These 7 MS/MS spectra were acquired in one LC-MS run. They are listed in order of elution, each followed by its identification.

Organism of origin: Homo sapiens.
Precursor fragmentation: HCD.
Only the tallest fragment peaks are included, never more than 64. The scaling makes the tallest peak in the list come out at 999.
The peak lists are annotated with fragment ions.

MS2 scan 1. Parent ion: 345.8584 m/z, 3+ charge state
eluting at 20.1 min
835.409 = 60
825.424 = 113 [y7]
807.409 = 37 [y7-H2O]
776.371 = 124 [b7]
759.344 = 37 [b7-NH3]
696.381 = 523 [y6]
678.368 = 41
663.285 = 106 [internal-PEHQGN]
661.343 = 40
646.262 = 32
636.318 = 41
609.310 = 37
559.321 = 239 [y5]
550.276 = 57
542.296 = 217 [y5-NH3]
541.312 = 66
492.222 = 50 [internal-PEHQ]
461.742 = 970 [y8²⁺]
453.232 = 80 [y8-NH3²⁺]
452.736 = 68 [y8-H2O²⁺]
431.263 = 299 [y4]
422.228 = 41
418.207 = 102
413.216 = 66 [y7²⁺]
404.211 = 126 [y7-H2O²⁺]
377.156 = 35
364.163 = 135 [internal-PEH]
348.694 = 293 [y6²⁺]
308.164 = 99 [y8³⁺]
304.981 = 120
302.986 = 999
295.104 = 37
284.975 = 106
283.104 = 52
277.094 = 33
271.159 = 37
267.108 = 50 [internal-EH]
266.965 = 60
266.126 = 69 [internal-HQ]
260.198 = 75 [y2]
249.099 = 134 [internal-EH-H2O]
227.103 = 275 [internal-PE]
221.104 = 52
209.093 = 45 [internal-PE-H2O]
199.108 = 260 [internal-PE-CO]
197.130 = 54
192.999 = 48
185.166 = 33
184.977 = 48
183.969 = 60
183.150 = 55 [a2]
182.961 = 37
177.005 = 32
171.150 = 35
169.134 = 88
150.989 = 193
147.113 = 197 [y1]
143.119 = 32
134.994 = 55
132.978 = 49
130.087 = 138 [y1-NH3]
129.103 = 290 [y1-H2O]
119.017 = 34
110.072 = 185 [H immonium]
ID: LPEHQGNLK
Probability: 99%
Next best: n/a
Precursor neutral mass: 1034.553 Da | Order taken from the database: G6-N7

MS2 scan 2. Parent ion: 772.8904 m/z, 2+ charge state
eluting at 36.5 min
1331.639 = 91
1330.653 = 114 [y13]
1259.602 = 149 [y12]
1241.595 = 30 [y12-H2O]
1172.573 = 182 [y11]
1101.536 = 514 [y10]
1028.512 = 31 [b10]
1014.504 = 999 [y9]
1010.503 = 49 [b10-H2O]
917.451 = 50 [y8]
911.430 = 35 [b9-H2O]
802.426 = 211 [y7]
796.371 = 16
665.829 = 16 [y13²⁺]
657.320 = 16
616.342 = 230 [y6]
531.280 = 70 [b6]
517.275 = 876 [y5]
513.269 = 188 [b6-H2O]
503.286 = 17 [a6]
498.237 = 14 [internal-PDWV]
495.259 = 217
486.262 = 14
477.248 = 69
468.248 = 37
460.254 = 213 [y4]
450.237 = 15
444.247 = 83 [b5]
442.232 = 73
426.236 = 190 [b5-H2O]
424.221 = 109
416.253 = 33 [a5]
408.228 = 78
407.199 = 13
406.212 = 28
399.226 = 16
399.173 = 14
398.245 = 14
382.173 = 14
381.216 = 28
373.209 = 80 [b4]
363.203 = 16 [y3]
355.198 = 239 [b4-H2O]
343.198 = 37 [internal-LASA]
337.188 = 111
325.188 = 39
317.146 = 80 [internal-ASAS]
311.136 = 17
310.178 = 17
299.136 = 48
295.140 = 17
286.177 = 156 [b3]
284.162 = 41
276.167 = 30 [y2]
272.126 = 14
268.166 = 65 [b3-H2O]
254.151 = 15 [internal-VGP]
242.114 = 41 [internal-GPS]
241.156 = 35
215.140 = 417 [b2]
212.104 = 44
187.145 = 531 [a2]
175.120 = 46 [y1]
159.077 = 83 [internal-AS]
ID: TLASASPDWVGPSTR
Probability: 99%
Next best: n/a
Precursor neutral mass: 1543.766 Da | Order taken from the database: T1-L2

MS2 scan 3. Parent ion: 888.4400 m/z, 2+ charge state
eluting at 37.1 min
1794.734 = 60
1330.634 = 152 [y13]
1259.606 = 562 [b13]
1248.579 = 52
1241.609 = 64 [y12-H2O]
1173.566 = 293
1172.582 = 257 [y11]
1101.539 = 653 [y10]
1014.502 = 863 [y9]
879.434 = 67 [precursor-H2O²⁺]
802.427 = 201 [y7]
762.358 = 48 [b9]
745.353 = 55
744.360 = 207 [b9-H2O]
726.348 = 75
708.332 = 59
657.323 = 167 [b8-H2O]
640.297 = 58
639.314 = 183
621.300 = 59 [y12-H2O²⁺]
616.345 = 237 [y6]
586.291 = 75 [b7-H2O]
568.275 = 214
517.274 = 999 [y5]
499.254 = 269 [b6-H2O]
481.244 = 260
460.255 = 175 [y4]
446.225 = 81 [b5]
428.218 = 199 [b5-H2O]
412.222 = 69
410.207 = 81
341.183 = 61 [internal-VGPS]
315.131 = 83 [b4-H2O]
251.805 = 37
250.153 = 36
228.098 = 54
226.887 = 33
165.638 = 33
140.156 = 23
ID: SSGTLASASPDWVGPSTR
Probability: 90%
Next best: n/a
Precursor neutral mass: 1774.865 Da | Order taken from the database: S1-L5, A6-S7, P10-D11, P15-R18

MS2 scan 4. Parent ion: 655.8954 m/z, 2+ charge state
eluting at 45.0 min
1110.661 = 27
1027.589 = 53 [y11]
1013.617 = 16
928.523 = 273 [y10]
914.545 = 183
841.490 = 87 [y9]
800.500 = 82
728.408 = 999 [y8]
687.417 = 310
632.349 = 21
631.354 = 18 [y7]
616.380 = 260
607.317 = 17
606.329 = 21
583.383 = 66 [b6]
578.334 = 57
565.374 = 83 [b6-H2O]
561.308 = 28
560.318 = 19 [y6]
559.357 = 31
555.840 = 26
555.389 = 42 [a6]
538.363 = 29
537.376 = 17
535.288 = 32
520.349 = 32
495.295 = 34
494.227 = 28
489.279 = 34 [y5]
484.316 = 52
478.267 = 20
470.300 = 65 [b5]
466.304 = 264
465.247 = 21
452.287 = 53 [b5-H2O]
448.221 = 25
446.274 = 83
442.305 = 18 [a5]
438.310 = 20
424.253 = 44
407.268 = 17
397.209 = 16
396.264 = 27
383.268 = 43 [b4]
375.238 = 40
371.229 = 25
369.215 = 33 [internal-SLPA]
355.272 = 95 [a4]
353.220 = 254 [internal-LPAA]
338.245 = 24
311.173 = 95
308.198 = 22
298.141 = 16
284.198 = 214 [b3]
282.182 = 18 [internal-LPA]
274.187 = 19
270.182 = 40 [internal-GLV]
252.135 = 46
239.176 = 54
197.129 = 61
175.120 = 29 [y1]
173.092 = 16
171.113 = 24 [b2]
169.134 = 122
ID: LGLVSLPAASVAGR
Probability: 99%
Next best: n/a
Precursor neutral mass: 1309.776 Da | Order taken from the database: L1-G2, S10-G13

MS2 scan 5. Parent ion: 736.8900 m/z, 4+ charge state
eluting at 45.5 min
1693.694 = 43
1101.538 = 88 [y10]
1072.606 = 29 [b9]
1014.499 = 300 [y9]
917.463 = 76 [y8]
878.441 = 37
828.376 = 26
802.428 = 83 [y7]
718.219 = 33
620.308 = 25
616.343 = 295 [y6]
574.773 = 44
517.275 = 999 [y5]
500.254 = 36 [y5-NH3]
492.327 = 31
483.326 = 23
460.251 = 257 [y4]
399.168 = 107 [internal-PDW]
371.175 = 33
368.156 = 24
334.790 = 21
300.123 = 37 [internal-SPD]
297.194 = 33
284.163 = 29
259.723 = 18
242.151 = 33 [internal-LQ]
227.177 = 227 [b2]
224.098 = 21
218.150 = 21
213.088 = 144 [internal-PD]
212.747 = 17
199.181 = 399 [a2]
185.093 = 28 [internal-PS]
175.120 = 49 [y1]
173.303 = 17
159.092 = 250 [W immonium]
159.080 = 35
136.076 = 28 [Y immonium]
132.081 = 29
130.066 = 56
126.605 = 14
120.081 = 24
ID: LLSTLQYPRPSSGTLASASPDWVGPSTR
Probability: 90%
Next best: n/a
Precursor neutral mass: 2943.531 Da | Order taken from the database: S3-R9, P10-A18, P25-T27

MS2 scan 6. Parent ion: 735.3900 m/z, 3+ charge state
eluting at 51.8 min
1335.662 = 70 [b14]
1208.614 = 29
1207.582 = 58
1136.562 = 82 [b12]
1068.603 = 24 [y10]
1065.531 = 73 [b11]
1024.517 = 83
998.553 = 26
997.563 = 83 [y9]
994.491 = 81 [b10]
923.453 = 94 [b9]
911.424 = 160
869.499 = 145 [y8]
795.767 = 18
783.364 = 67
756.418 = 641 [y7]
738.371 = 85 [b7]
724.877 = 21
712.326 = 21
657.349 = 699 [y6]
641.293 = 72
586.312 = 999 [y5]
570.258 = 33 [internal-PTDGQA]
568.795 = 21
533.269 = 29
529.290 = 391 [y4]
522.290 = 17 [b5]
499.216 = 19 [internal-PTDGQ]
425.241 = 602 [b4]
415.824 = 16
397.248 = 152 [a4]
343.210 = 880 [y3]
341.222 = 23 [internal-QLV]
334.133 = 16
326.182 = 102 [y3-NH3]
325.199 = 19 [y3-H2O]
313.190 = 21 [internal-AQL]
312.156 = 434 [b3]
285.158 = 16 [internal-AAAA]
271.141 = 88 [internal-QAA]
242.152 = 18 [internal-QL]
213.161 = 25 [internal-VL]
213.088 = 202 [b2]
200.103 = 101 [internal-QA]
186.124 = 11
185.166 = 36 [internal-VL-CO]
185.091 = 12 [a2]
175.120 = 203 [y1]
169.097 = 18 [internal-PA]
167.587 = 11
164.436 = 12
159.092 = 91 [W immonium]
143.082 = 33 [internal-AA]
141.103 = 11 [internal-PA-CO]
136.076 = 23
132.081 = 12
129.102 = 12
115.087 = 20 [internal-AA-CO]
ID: PDVLPTDGQAAAAQLVAGWPAR
Probability: 99%
Next best: n/a
Precursor neutral mass: 2203.148 Da | Order taken from the database: P1-D2, T6-D7, G8-Q9, P20-A21

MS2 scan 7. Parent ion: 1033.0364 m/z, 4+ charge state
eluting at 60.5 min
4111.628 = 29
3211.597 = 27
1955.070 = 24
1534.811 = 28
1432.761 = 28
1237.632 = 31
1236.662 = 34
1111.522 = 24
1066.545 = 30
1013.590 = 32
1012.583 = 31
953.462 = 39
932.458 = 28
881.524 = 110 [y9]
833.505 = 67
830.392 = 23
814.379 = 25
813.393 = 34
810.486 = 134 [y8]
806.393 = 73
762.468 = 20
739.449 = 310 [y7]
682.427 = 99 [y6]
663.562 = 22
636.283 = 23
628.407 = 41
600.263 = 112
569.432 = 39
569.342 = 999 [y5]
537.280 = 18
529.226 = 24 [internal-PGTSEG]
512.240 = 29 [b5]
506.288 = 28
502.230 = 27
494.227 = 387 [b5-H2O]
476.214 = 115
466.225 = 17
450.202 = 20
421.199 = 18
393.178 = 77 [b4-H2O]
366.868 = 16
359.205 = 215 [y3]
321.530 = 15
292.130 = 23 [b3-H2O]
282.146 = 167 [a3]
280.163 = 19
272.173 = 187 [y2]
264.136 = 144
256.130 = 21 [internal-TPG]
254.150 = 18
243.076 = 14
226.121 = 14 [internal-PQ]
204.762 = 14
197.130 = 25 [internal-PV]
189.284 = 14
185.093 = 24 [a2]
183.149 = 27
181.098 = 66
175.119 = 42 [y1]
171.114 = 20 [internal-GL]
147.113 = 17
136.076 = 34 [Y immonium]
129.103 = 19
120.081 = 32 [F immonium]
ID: (-17.03)-QTPTTPGTSEGAPGRPQLLAPLSFQNPVYQMAAGLPLSPR
Probability: 90%
Next best: n/a
Precursor neutral mass: 4128.116 Da | Order taken from the database: Q1-T5, P6-M31, P36-L37